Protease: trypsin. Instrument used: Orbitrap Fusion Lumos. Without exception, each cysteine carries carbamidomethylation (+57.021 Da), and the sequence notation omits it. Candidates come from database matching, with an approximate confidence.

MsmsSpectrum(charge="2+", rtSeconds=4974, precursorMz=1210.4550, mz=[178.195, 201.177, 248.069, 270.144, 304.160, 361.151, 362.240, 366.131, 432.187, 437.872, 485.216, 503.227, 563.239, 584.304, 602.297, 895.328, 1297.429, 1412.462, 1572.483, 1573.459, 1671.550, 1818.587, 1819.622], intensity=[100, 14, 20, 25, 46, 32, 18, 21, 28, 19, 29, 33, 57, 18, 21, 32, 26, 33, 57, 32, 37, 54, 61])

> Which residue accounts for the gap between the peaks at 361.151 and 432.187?
Between the peaks lies a gap of 71.036, matching alanine (A), for which the residue mass is 71.037.

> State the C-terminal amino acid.
That is arginine (R).

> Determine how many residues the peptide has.
It contains 22 residues.

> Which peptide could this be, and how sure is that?
SCLAAVFVCDGDDDCGDGSDER
Reliability: secure, 99%

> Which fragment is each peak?
y14 (1572.483), y5 (563.239), y16 (1818.587), y2 (304.160), y15 (1671.550), b5 (503.227), y13 (1412.462), y8 (895.328), b3 (361.151), b5-H2O (485.216), b4 (432.187), y12 (1297.429), b6 (602.297), b2 (248.069)

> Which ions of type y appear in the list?
y2, y5, y8, y12, y13, y14, y15 and y16.

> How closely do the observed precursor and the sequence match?
Against the calculated m/z of 1210.4572, the error is -1.8 ppm.